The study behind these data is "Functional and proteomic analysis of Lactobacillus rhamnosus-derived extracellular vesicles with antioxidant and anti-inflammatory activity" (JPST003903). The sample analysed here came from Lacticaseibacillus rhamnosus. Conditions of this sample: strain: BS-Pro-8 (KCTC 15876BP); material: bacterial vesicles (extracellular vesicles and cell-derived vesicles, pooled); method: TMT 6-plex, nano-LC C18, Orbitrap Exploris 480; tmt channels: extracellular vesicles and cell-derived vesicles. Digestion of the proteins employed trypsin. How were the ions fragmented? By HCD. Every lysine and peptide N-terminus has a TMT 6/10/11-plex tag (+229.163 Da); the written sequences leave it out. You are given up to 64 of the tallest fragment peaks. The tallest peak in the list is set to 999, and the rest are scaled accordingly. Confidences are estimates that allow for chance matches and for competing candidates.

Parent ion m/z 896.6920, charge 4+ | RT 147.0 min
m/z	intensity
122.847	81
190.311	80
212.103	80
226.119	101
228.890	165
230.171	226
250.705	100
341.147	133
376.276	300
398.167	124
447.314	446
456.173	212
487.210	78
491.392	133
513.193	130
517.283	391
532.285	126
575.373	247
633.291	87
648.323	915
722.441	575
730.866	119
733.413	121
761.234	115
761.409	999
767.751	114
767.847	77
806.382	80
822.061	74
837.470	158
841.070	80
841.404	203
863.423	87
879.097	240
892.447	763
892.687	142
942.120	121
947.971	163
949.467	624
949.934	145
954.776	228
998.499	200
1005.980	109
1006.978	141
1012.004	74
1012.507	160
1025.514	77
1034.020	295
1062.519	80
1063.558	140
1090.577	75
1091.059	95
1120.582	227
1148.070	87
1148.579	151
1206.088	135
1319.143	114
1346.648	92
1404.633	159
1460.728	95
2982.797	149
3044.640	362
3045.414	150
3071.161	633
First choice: no reliable match